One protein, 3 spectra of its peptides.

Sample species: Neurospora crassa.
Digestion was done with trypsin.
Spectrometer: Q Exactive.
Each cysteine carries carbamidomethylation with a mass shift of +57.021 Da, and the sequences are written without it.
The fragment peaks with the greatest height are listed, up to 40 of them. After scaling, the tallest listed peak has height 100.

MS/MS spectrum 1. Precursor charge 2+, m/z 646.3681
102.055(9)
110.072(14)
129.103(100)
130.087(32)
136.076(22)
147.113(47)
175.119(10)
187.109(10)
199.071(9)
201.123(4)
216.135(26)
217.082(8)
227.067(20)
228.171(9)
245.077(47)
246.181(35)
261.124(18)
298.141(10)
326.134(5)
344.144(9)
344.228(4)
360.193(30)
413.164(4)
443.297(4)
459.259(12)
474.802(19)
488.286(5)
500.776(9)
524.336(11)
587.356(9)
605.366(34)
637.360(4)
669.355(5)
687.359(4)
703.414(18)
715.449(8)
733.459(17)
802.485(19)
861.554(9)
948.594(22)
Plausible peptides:
1. EDVSKKPYVVK [99%]
Fragment annotation:
  102.055 a1+
  129.103 y1-H2O+
  130.087 y1-NH3+
  136.076 imm. Y
  147.113 y1+
  187.109 int VS
  216.135 int SK
  217.082 a2+
  227.067 b2-H2O+
  228.171 y2-H2O+
  245.077 b2+
  246.181 y2+
  261.124 int PY
  326.134 b3-H2O+
  344.144 b3+
  344.228 int SKK
  360.193 int PYV
  413.164 b4-H2O+
  443.297 int VSKK
  459.259 int PYVV
  474.802 y8++
  488.286 int KPYV
  524.336 y9++
  605.366 y5+
  637.360 precursor-H2O++
  669.355 b6-H2O+
  687.359 b6+
  733.459 y6+
  861.554 y7+
  948.594 y8+

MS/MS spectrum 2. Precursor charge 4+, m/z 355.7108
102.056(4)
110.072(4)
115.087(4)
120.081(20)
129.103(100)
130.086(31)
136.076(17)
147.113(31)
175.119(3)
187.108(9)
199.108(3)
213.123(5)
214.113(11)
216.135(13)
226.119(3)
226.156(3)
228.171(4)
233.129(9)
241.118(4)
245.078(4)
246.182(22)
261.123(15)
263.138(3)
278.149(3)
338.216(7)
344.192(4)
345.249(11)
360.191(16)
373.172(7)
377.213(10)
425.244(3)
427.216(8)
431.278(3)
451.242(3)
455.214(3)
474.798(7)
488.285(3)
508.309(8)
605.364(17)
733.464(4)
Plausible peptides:
1. KEDVSKKPYVVK [99%]
Fragment annotation:
  102.056 imm. E
  129.103 y1-H2O+
  130.086 y1-NH3+
  136.076 imm. Y
  147.113 y1+
  228.171 y2-H2O+
  241.118 b2-NH3+
  246.182 y2+
  344.192 b6++
  345.249 y3+
  360.191 int PYV
  373.172 b3+
  425.244 b11+++
  431.278 y7++
  455.214 b4-NH3+
  474.798 y8++
  488.285 int KPYV
  508.309 y4+
  605.364 y5+
  733.464 y6+

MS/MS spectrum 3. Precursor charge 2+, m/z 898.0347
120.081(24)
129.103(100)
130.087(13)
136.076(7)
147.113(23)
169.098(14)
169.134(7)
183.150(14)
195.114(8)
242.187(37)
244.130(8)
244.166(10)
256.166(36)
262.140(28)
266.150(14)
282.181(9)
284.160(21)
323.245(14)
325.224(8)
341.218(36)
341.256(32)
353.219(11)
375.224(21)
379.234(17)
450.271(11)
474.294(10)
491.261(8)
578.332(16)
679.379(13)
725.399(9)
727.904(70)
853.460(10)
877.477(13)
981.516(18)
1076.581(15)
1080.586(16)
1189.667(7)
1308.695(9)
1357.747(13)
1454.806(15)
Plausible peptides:
1. LKVPPALAQFQQVLDK [90%]
Fragment annotation:
  120.081 imm. F
  129.103 y1-H2O+
  130.087 y1-NH3+
  147.113 y1+
  169.098 int PA
  195.114 int PP
  242.187 b2+
  244.130 y2-H2O+
  256.166 int ALA
  262.140 y2+
  266.150 int PPA
  282.181 int PAL
  323.245 b3-H2O+
  325.224 int KVP
  341.218 int QVL
  341.256 b3+
  353.219 int PALA
  375.224 y3+
  379.234 int PPAL
  450.271 int PPALA
  474.294 y4+
  578.332 int PPALAQ
  679.379 y12++
  727.904 y13++
  877.477 y7+
  1076.581 y9+
  1189.667 y10+
  1357.747 y12+
  1454.806 y13+

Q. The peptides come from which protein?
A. 60S ribosomal protein L8 (NCU04779, Q7S630).

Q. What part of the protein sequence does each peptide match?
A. LKVPPALAQFQQVLDK (21-36), KEDVSKKPYVVK (74-85), EDVSKKPYVVK (75-85).

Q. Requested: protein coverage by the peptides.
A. They cover 13% of the protein, 28 of its 211 residues.